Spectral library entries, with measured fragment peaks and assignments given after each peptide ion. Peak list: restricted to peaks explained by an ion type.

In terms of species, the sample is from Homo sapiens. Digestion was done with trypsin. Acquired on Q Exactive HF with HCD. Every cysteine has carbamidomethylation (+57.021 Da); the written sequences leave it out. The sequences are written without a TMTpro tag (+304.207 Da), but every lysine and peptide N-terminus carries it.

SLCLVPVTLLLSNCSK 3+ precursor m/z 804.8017
169.1339 11 "internal VP-CO"
187.1442 2 "internal TL-CO"
197.1288 12 "internal VP"
199.1807 2 "internal LL-CO"
201.1240 2 "internal VT"
215.1394 4 "internal TL"
227.1758 2 "internal LL"
275.0814 1 "internal NC"
280.1660 58 "internal PVT-H2O"
298.1765 23 "internal PVT"
305.2147 5 "cleaved tag"
328.2235 2 "internal TLL"
392.2470 4 "b1+"
411.2610 7 "internal PVTL"
451.3208 17 "y1+"
505.3307 5 "b2+"
524.3451 4 "internal PVTLL"
538.3531 22 "y2+"
637.3679 2 "a3+"
665.3625 20 "b3+"
698.3839 16 "y3+"
750.4517 4 "a4+"
778.4471 37 "b4+"
795.4031 2 "y4-NH3+"
812.4273 14 "y4+"
849.5187 5 "a5+"
877.5155 100 "b5+"
881.4460 2 "y5-H2O+"
882.4339 5 "y5-NH3+"
899.4600 23 "y5+"
995.5226 4 "y6-NH3+"
1012.5422 9 "y6+"
1073.6362 3 "b7+"
1074.6372 3 "b7+ 13C"
1125.6249 2 "y7+"
1156.6720 5 "b8-H2O+"
1174.6873 2 "b8+"
1175.6815 2 "b8+ 13C"
Certainty: confident, 99%

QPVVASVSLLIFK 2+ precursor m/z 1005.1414
169.1339 2 "internal PV-CO"
197.1289 4 "internal PV"
296.1973 4 "internal PVV"
305.2148 15 "cleaved tag"
367.2346 4 "internal PVVA"
405.2786 21 "a1+"
433.2736 100 "b1+"
451.3206 27 "y1+"
454.2666 3 "internal PVVAS"
530.3271 3 "b2+"
553.3350 3 "internal PVVASV"
598.3895 35 "y2+"
601.3998 7 "a3+"
629.3955 22 "b3+"
700.4715 4 "a4+"
711.4744 21 "y3+"
728.4642 20 "b4+"
799.5002 13 "b5+"
824.5585 12 "y4+"
868.5237 4 "b6-H2O+"
886.5332 7 "b6+"
937.6420 5 "y5+"
967.5937 6 "b7-H2O+"
985.6033 6 "b7+"
1024.6750 13 "y6+"
1054.6232 4 "b8-H2O+"
1072.6343 7 "b8+"
1123.7445 3 "y7+"
1167.7102 7 "b9-H2O+"
1185.7188 4 "b9+"
1210.7766 6 "y8+"
1281.8105 8 "y9+"
1298.8031 9 "b10+"
1380.8853 5 "y10+"
1411.8885 4 "b11+"
1558.9905 2 "y12-H2O+"
1577.0049 11 "y12+"
Certainty: confident, 99%

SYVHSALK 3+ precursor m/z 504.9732
110.0717 100 "H immonium"
136.0758 4 "Y immonium"
159.0768 1 "internal SA"
197.1035 1 "internal HS-CO"
207.0879 3 "internal HS-H2O"
225.0983 6 "internal HS"
237.1347 1 "internal VH"
278.1248 1 "internal HSA-H2O"
296.1354 2 "internal HSA"
305.2145 6 "cleaved tag"
392.2464 15 "b1+"
396.2223 11 "b4++"
409.2191 1 "internal HSAL"
421.2643 4 "y5-H2O++"
430.2701 3 "y5++"
430.7334 12 "b5-H2O++"
439.7384 8 "b5++"
451.3202 30 "y1+"
466.2513 5 "b6-H2O++"
475.2589 2 "b6++"
498.9692 2 "precursor-H2O+++"
527.3154 8 "a2+"
537.2997 5 "b2-H2O+"
555.3103 41 "b2+"
564.4045 18 "y2+"
626.3841 14 "a3+"
635.4419 13 "y3+"
654.3789 60 "b3+"
704.4660 2 "y4-H2O+"
722.4741 21 "y4+"
763.4412 1 "a4+"
791.4388 2 "b4+"
841.5210 2 "y5-H2O+"
859.5340 3 "y5+"
878.4718 1 "b5+"
Certainty: confident, 99%

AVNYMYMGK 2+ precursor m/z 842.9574
305.2147 80 "cleaved tag"
348.2574 25 "a1+"
376.2544 97 "b1+"
447.3263 14 "a2+"
451.3206 100 "y1+"
475.3210 55 "b2+"
508.3423 62 "y2+"
561.3744 9 "a3+"
589.3640 56 "b3+"
639.3829 48 "y3+"
724.4327 23 "a4+"
752.4271 59 "b4+"
802.4468 41 "y4+"
855.4760 13 "a5+"
883.4681 56 "b5+"
933.4876 25 "y5+"
1018.5406 11 "a6+"
1046.5322 34 "b6+"
1096.5491 12 "y6+"
1177.5736 16 "b7+"
1210.5919 17 "y7+"
Certainty: confident, 99%

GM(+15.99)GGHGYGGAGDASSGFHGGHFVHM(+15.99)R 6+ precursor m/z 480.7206
110.0717 100 "H immonium"
120.0812 54 "F immonium"
136.0760 6 "Y immonium"
141.0661 8 "internal AS-H2O"
145.0610 14 "internal SG"
159.0767 33 "internal AS"
173.0560 19 "internal GD"
175.1193 13 "y1+"
187.0715 9 "internal DA"
195.0878 11 "internal GH"
244.0933 8 "internal AGD"
252.1095 10 "internal GGH"
258.1563 10 "y2-CH4SO+"
362.2362 12 "b1+"
380.6904 32 "b5++"
395.2160 28 "y3-CH4SO+"
409.2012 42 "b6++"
446.7309 8 "y8-CH4SO++"
459.2118 16 "y3+"
478.7308 8 "y8++"
490.7329 17 "b7++"
494.2839 22 "y4-CH4SO+"
515.2619 19 "y9-CH4SO++"
519.2443 25 "b8++"
547.2585 14 "y9++"
547.7556 71 "b9++"
558.2828 9 "y4+"
559.3190 17 "b4-CH4SO+"
583.2737 8 "b10++"
611.7866 6 "b11++"
623.3156 15 "b4+"
641.3521 19 "y5-CH4SO+"
660.8227 10 "y12-CH4SO++"
661.3238 14 "y12-CH4SO++ 13C"
669.2977 7 "b12++"
692.8217 6 "y12++"
693.3228 8 "y12++ 13C"
705.3488 9 "y5+"
835.4319 7 "y7-CH4SO+"
892.4550 28 "y8-CH4SO+"
Certainty: confident, 99%

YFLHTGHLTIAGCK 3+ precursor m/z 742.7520
110.0717 100 "H immonium"
167.0930 16 "internal GH-CO"
195.0879 13 "internal GH"
223.1559 9 "internal LH-CO"
251.1506 13 "internal LH"
296.1357 17 "internal HTG"
305.2145 24 "cleaved tag"
308.1723 8 "internal GHL"
409.2201 7 "internal LHTG"
433.2490 15 "b4++"
440.2835 8 "a1+"
451.3206 45 "y1+"
468.2782 32 "b1+"
474.7672 7 "b5-H2O++"
483.7728 24 "b5++"
503.2781 22 "b6-H2O++"
512.2836 21 "b6++"
571.8084 7 "b7-H2O++"
580.8131 69 "b7++"
611.3519 24 "y2+"
615.3476 50 "b2+"
637.3553 23 "b8++"
668.3731 84 "y3+"
678.8736 66 "b9-H2O++"
687.8784 15 "b9++"
700.4364 9 "a3+"
728.4318 77 "b3+"
735.4174 10 "b10-H2O++"
739.4105 96 "y4+"
837.4968 16 "a4+"
852.4950 32 "y5+"
865.4915 39 "b4+"
953.5435 51 "y6+"
966.5386 17 "b5+"
1005.5560 7 "b6-H2O+"
1023.5595 20 "b6+"
1066.6271 20 "y7+"
1160.6194 6 "b7+"
1260.7087 7 "y9+"
Certainty: confident, 99%